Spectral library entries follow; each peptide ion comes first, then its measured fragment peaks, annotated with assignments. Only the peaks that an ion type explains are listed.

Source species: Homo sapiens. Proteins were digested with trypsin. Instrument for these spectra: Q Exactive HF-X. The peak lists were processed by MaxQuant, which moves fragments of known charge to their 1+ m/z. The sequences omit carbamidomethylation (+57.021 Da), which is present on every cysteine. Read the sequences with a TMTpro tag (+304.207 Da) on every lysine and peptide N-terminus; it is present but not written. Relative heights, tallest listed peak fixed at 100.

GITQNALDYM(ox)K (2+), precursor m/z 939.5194
305.2142   56 tag ion
362.2361   64 b1
447.3258   34 a2
451.3206   98 y1
475.3207   56 b2
534.3586   36 y2-CH4SO
576.3691   39 b3
697.4222   65 y3-CH4SO
704.4274   38 b4
761.4199   18 y3
812.4491   46 y4-CH4SO
818.4702   56 b5
861.5126   14 a6
876.4482   16 y4
889.5084   67 b6
925.5324   27 y5-CH4SO
996.5713   19 y6-CH4SO
1002.5927   41 b7
1110.6130   23 y7-CH4SO
1117.6194   100 b8
1252.6860   30 a9
1280.6805   23 b9
Match probability: 0.99